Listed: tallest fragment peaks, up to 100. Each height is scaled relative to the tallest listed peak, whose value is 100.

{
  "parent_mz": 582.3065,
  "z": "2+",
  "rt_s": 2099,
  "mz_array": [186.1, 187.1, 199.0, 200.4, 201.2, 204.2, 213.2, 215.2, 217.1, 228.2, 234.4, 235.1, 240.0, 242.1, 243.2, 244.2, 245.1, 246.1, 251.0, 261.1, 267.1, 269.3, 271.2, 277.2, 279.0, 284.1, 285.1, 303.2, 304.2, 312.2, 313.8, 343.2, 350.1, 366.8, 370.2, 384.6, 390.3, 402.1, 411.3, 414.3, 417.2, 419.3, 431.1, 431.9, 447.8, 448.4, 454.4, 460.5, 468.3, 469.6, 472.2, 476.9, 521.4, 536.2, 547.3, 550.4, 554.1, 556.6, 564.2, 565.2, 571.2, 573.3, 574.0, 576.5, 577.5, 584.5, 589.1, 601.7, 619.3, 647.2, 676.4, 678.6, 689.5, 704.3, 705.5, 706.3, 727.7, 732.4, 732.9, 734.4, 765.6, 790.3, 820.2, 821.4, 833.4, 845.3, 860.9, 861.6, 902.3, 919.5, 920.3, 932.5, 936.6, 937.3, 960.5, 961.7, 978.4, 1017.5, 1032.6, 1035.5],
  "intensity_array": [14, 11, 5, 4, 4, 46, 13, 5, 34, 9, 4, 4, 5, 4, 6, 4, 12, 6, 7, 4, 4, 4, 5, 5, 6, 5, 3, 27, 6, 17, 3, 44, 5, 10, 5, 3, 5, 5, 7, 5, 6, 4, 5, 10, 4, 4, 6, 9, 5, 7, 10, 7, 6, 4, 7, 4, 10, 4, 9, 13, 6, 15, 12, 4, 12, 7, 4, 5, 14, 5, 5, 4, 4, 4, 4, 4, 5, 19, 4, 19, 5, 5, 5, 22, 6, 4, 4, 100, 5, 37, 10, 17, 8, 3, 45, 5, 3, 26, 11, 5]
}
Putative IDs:
1. RAN(deam)EFLEVGK, confident
Modified residues: deamidation on N3; Mass error: +0.2 ppm; Intensity explained: 46%; Cleavages seen: 8 of 9; Species: Mus musculus; Precursor neutral mass: 1162.598 Da; Residues whose order the peaks leave open: R1-A2
Matched peaks: 186.1 [y2-H2O]; 204.2 [y2]; 228.2 [b2]; 303.2 [y3]; 343.2 [b3]; 366.8 [b6(2+)]; 414.3 [y4-H2O]; 472.2 [b4]; 573.3 [p-H2O(2+)]; 619.3 [b5]; 732.4 [b6]; 821.4 [y7]; 861.6 [b7]; 919.5 [y8-NH3]; 920.3 [y8-NH3 13C]; 936.6 [y8]; 960.5 [b8]; 1017.5 [b9]

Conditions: The biological source of the sample is Mus musculus. Sample conditions: material: oncogene-expressing (E1A, HRas G12V) mouse embryonic fibroblasts; genotype: control shRNA (Renilla); medium: DMEM with 10% FBS. Proteolytic enzyme: trypsin. Spectra from Orbitrap Eclipse, fragmentation method HCD. The fragment scans are low resolution (about ±0.5 m/z).